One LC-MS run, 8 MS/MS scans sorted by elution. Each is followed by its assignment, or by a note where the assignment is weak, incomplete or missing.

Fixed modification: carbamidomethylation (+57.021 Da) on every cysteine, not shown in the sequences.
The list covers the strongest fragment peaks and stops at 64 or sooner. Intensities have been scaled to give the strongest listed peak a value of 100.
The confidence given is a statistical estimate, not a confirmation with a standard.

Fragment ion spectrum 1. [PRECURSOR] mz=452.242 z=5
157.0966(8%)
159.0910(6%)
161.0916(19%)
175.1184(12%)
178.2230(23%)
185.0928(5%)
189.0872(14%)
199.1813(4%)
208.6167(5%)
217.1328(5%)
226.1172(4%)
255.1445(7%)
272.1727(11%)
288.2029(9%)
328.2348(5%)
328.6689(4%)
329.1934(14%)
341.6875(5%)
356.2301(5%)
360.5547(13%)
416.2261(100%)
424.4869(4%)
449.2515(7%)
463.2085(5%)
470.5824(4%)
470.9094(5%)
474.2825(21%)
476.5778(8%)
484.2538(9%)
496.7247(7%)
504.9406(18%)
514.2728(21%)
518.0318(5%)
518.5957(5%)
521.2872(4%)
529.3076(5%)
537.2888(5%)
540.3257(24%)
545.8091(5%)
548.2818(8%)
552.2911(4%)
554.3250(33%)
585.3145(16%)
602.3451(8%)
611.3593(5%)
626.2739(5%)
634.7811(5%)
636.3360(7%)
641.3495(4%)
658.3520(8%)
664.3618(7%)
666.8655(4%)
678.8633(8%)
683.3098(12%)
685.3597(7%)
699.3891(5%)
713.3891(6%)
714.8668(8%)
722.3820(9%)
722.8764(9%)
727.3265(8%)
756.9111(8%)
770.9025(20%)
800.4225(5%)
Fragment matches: 175.1184 is y1+ | 272.1727 is y2+ | 329.1934 is y3+ | 416.2261 is y4+ | 208.6167 is y4++ | 529.3076 is y5+ | 664.3618 is y11++ | 189.0872 is b2+ | 255.1445 is y2-NH3+ | 161.0916 is a2+ | 356.2301 is KVQ internal
Best match: TSPSSDKVQKDK[GG]AELISGPR (confidence 40%); TSPSSDKVQK[GG]DKAELISGPR (confidence 35%); TSPSSDK[GG]VQKDKAELISGPR (confidence 15%)

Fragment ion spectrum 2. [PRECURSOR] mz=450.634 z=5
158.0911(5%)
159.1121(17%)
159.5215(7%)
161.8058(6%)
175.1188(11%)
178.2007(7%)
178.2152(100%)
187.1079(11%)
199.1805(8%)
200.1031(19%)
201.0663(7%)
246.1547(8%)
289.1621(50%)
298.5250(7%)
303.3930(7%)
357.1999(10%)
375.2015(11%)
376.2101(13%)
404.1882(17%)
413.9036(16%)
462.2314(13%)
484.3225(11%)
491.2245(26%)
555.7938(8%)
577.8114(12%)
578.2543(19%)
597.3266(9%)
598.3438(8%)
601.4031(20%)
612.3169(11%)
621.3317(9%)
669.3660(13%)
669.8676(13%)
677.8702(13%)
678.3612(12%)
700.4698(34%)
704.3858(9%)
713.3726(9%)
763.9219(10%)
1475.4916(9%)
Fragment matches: 175.1188 is y1+ | 289.1621 is y2+ | 404.1882 is y3+ | 491.2245 is y4+ | 578.2543 is y5+ | 597.3266 is b5+ | 577.8114 is b9++ | 677.8702 is b11++ | 158.0911 is y1-NH3+
Best match: RFVGHTK[GG]DVLSVAFSSDNR (confidence 90%)
Bonds covered: 8 of 18; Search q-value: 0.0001; Stretches of unproven order: R1-H5, T6-V9, L10-S11, V12-F14

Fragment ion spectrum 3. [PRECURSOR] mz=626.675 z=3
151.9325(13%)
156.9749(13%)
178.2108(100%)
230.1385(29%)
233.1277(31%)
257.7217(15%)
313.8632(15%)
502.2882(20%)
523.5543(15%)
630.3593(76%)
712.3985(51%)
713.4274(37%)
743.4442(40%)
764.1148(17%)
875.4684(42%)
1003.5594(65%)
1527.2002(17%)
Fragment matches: 630.3593 is y6+ | 743.4442 is y7+ | 1003.5594 is y9+ | 502.2882 is y9++ | 712.3985 is b5+ | 875.4684 is b6+
Best match: LK[GG]ENLYPYLGPSTLR (confidence 90%)
Bonds covered: 4 of 14; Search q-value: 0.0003; Stretches of unproven order: L1-L5, P7-Y8, G10-R15

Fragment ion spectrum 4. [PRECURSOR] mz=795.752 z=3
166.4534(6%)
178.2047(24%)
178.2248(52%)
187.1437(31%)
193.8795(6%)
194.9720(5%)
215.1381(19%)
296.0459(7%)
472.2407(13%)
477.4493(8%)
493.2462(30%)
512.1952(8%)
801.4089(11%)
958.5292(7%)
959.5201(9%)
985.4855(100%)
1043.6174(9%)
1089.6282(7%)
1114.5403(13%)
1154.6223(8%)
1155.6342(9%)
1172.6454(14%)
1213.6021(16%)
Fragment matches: 1114.5403 is y8+ | 1213.6021 is y9+ | 1172.6454 is b11+ | 959.5201 is b16++ | 1154.6223 is b11-H2O+ | 1155.6342 is b11-H2O+ 13C
Best match: TGQLVSRLTTDVQEFK[GG]SSFK (confidence 55%)

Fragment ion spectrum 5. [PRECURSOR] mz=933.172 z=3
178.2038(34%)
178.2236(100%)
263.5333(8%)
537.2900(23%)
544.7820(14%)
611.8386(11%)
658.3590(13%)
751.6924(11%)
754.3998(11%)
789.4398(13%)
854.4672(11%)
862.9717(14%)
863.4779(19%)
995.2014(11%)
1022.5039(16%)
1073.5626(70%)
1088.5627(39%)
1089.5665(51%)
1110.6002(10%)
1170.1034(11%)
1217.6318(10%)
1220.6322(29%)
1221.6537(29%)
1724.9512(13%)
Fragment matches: 1073.5626 is y9+ | 537.2900 is y9++ | 1220.6322 is y10+ | 1221.6537 is y21++ | 611.8386 is b10++ | 789.4398 is b13++ | 1724.9512 is b14+ | 862.9717 is b14++ | 854.4672 is b14-NH3++ | 1217.6318 is b20-NH3++ | 863.4779 is b14++ 13C
Best match: K[GG]LSQERPGVLLNQFPCENLLTVK (confidence 60%)

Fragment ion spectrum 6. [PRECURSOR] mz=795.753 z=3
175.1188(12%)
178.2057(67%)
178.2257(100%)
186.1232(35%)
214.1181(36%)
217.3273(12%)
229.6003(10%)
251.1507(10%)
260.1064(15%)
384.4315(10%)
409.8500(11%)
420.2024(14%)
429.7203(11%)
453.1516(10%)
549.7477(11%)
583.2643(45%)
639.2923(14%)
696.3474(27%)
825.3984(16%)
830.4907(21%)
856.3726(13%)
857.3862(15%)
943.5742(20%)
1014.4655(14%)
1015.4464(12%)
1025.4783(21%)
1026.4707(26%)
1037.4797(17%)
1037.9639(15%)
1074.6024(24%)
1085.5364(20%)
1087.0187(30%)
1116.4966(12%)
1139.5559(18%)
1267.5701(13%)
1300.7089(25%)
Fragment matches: 175.1188 is y1+ | 830.4907 is y6+ | 943.5742 is y7+ | 1074.6024 is y8+ | 1300.7089 is y10+ | 260.1064 is b2+ | 251.1507 is b4++ | 429.7203 is b7++ | 1085.5364 is b9+
Best match: MQLKPMEINPEMLNK[GG]VLSR (confidence 90%)
Bonds covered: 8 of 18; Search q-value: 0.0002; Stretches of unproven order: M1-Q2, L3-K4, P5-E7, I8-N9, P10-E11, N14-S18

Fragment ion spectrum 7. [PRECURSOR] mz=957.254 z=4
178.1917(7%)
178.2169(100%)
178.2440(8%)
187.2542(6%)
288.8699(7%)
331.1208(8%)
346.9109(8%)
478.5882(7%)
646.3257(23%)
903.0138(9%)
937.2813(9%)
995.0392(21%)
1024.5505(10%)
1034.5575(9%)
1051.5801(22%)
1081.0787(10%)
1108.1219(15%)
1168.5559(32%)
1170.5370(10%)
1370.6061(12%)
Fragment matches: 646.3257 is y5+ | 1168.5559 is y9+ | 1370.6061 is y11+ | 995.0392 is b17++ | 1051.5801 is b18++ | 1108.1219 is b19++
Best match: VLK[GG]NHELSGLNKEELAVLLLQSDPFFMPEICK (confidence 30%); VLKNHELSGLNK[GG]EELAVLLLQSDPFFMPEICK (confidence 30%)

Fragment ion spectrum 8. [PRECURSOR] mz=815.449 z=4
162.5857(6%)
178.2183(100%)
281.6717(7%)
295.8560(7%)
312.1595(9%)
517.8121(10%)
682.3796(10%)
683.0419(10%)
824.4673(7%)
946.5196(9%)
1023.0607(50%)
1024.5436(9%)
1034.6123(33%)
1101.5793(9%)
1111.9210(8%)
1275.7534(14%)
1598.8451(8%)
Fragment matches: 824.4673 is y7+ | 1034.6123 is y9+ | 517.8121 is y9++ | 1275.7534 is y12+ | 1023.0607 is y18++ | 682.3796 is y18+++ | 1101.5793 is b10+ | 312.1595 is b3-H2O+
Best match: ESLVLPIYEGIPVLNCWGALPLGGK[GG]ALHK (confidence 60%)

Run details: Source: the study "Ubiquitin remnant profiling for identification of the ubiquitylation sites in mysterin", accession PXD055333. The specimen is from Homo sapiens. Sample conditions: strain: HEK293T; material: cells; genotype: mysterin RING finger and RZ finger mutant (H4014N/H4509A) overexpression; extract: K-ε-GG ubiquitin remnant peptide enrichment. Protease used: trypsin. The measurements used Orbitrap Fusion Lumos as the mass spectrometer and HCD for fragmentation.